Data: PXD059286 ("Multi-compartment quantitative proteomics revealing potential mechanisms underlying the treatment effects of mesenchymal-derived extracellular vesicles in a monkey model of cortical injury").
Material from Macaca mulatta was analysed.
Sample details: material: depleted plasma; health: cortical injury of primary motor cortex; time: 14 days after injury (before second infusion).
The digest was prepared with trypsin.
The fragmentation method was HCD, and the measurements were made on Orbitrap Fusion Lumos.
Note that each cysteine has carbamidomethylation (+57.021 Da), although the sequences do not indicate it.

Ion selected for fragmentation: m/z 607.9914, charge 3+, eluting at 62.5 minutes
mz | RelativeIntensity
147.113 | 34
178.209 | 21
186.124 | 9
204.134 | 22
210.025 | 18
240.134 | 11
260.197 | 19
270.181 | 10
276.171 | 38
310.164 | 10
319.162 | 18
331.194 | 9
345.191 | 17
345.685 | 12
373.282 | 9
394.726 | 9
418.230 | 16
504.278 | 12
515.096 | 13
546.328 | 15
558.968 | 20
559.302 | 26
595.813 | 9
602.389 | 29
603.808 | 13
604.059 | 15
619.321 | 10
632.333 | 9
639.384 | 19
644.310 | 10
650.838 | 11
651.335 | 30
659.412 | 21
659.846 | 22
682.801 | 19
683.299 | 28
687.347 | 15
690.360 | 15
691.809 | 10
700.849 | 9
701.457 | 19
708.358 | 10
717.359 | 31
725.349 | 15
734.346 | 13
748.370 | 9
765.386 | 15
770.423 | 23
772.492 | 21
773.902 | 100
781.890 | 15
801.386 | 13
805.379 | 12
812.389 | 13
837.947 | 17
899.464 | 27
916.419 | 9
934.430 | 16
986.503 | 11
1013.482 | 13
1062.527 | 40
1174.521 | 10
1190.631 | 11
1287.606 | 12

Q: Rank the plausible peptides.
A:
1. FKLDQKYEMHELLK [confident]

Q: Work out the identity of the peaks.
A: y1 at 147.113, b3-H2O++ at 186.124, y2 at 260.197, b2 at 276.171, y3 at 373.282, b4 at 504.278, y13+++ at 558.968, y13+++ isotope at 559.302, y9++ at 595.813, b5 at 632.333, y5 at 639.384, y10-H2O++ at 650.838, y10-NH3++ at 651.335, y10++ at 659.846, y11-H2O++ at 708.358, y11++ at 717.359, b11++ at 725.349, y12-NH3++ at 765.386, y6 at 770.423, y12++ at 773.902, b12++ at 781.890, y13++ at 837.947, y7 at 899.464, y8 at 1062.527, y9 at 1190.631